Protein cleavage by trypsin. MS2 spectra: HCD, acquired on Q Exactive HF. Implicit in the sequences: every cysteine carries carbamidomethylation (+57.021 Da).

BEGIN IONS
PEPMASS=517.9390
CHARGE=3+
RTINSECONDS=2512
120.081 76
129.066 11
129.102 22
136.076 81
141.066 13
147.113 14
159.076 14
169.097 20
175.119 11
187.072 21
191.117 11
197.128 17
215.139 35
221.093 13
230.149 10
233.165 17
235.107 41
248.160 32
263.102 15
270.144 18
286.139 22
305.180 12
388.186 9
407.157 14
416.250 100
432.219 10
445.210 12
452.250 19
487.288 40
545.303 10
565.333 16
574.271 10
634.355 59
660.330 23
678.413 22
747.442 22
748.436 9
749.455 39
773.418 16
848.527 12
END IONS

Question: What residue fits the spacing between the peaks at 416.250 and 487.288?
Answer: Delta = 71.038; match: alanine (A) (residue mass 71.037).

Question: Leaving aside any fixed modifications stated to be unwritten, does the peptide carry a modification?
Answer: No.

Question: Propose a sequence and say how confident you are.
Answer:
1) EIYGADGVIFAPATK | very high

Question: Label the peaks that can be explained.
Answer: y4 at 416.250; imm(Y) at 136.076; imm(F) at 120.081; y6 at 634.355; y5 at 487.288; a2 at 215.139; y2 at 248.160; y1-H2O at 129.102; y7 at 747.442; int AP at 169.097; int PAT at 270.144; y1 at 147.113; int YGAD at 407.157; int YG at 221.093; b4-H2O at 445.210; int GA at 129.066; y2-H2O at 230.149; y11²⁺ at 545.303; b3-H2O at 388.186
Probably mixed in: ADVALIFGTK [z=2] - b2 at 187.072; b3 at 286.139; y3 at 305.180; y4 at 452.250; y5 at 565.333; y7 at 749.455; y8 at 848.527